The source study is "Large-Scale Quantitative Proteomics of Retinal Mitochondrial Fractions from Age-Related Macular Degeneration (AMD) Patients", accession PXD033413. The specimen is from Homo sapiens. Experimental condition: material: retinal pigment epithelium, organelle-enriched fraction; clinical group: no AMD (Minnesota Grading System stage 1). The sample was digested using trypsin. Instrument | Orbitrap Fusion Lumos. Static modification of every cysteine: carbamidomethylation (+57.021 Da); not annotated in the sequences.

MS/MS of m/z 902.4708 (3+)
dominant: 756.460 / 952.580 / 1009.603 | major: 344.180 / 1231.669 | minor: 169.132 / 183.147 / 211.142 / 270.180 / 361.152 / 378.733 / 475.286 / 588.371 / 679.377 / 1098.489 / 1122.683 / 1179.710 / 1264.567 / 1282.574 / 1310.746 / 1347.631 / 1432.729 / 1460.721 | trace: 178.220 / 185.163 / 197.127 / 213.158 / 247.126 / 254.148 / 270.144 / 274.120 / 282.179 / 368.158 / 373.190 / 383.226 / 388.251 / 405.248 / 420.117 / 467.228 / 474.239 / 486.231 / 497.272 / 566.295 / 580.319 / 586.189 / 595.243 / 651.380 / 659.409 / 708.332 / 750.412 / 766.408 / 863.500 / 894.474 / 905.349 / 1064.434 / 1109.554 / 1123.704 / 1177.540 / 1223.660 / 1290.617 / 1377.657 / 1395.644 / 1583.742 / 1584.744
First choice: IVGYFVSGCDPSIMGIGPVPAISGALK
Probability: 99%
Modifications: only the fixed ones | Molecular formula: C123H197N29O35S2 | Calculated monoisotopic mass: 2704.3968 Da | Precursor mass error: -2.3 ppm | Cleavages seen: 16 of 26 | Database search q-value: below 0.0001 | Protein: 3-ketoacyl-CoA thiolase, mitochondrial (ACAA2, P42765) | Protein positions: 279-305 | Neutral mass: 2704.391 Da
Explained peaks: {"int PV-CO": 169.132, "a2": 185.163, "int PV": 197.127, "b2": 213.158, "int GPV": 254.148, "b3": 270.180, "int PAI": 282.179, "int GYF": 368.158, "y8++": 378.733, "y4": 388.251, "int SGCD": 420.117, "int VGYF": 467.228, "y5": 475.286, "int PAISGA": 497.272, "y6": 588.371, "y7": 659.409, "b6": 679.377, "y8": 756.460, "b7": 766.408, "y10": 952.580, "y11": 1009.603, "b10": 1098.489, "y12": 1122.683, "b11-H2O": 1177.540, "y13": 1179.710, "b12-H2O": 1264.567, "b12": 1282.574, "y14": 1310.746, "b13-H2O": 1377.657, "b13": 1395.644}